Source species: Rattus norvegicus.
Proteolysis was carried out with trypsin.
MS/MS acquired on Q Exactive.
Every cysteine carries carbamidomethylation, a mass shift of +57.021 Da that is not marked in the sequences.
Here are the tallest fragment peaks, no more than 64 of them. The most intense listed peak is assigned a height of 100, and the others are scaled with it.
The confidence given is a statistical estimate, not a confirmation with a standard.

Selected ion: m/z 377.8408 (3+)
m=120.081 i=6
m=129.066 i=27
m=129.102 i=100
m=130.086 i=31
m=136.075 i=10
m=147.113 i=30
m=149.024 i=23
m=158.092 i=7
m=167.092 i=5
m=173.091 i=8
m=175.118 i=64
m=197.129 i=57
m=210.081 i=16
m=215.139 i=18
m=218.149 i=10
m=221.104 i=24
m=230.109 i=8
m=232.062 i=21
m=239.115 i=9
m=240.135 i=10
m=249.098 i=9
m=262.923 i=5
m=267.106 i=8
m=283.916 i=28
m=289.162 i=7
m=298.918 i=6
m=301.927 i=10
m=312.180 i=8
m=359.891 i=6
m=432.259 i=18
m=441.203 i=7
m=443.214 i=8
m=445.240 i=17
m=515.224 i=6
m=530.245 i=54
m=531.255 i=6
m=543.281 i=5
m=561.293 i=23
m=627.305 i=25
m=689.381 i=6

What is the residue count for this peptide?
9 residues in total.

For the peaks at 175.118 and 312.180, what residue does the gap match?
Measured gap 137.062 versus residue mass 137.059: a match to histidine (H).

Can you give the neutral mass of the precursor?
The neutral mass is 1130.501 Da, from (m/z − 1.00728) × 3.

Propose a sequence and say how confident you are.
EHTHPSMHR
Estimated confidence: 0.99

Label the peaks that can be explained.
y1-NH3 (158.092), y1 (175.118), a2 (239.115), b2-H2O (249.098), b2 (267.106), y2 (312.180), y3 (443.214), y4 (530.245), y5 (627.305)

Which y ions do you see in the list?
y1, y2, y3, y4 and y5.

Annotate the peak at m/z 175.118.
At m/z 175.118 the ion is y1, which denotes the last residue (R), charge 1+.

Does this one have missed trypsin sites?
Count: 0.

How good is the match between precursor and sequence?
That is an error of -3.0 ppm, since the calculated m/z is 377.8419.